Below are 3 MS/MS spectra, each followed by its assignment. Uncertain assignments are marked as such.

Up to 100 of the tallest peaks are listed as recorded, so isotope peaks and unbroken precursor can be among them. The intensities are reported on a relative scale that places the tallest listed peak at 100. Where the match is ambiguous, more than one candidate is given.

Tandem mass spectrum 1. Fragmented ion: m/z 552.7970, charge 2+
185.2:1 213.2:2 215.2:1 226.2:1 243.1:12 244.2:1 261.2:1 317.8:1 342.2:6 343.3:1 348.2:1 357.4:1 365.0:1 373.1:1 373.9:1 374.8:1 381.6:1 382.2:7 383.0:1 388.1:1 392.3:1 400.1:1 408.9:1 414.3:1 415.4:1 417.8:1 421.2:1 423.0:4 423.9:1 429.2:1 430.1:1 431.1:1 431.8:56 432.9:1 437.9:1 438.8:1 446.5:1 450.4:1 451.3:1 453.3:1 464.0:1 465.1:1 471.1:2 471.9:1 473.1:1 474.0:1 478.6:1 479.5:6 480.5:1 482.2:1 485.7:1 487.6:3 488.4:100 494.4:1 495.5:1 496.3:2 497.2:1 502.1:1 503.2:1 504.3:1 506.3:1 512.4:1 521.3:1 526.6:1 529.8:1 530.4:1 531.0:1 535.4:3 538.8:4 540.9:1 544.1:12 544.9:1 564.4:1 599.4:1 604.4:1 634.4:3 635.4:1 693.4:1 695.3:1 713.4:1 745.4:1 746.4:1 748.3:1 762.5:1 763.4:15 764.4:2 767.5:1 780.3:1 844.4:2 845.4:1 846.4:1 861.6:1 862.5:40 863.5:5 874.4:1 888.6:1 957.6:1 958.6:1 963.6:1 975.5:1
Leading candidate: unassigned

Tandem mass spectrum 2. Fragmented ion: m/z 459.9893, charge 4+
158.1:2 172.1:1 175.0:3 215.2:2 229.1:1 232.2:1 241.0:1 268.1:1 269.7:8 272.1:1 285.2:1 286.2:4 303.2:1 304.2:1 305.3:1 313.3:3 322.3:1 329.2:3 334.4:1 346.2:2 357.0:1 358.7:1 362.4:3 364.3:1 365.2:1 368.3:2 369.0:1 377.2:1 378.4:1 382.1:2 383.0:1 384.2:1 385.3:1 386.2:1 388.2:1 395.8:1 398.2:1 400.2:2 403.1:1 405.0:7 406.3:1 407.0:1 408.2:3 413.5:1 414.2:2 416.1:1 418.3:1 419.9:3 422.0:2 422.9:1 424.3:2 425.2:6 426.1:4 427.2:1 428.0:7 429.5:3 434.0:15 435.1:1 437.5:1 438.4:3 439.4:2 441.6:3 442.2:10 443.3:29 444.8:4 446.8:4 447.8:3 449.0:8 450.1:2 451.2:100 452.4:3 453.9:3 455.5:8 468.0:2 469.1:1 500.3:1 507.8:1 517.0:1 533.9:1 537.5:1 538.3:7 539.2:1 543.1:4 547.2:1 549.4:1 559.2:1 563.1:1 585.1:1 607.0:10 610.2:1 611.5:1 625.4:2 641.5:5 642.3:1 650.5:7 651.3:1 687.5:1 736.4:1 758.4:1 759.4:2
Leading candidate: [+304.2071]-ESHSHSDQSSK[+304.2071]
Probability: 85%
Runners-up: something unlisted [15%]
Marked peaks: 269.7 y2++; 442.2 b5++; 451.2 y1; 538.3 y2; 539.2 y2 isotope; 607.0 b8++; 625.4 y3

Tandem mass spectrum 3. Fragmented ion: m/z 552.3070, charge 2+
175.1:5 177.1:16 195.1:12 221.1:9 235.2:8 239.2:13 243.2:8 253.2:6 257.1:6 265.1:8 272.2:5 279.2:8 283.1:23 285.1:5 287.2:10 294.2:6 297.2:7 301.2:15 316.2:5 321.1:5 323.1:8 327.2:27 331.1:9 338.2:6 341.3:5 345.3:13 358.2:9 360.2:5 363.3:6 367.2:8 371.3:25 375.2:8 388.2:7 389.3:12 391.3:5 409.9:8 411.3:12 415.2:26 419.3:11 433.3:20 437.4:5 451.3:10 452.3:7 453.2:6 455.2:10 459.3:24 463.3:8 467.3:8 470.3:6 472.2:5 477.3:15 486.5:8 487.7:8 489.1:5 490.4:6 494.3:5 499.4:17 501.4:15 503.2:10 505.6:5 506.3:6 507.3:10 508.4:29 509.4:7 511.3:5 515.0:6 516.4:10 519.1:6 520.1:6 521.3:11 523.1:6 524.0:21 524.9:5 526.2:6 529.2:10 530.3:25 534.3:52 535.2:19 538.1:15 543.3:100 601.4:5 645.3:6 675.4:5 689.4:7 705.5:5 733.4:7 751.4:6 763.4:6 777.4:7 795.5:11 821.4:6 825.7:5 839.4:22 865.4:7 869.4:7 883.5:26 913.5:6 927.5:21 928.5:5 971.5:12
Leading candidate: unidentified

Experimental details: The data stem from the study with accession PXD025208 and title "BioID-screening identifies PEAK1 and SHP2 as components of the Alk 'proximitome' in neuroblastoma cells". organism=Homo sapiens. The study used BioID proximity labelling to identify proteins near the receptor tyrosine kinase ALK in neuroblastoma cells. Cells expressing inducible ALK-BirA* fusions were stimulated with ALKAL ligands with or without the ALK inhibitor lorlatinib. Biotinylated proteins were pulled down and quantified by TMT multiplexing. Sample conditions: strain: neuroblastoma cell line expressing inducible ALK-BirA*; material: cells; extract: streptavidin pull-down of biotinylated proteins. Proteins were proteolysed with trypsin. Spectra were recorded on Orbitrap Fusion Lumos using CID fragmentation. Expect fragment mass errors of up to 0.5 m/z.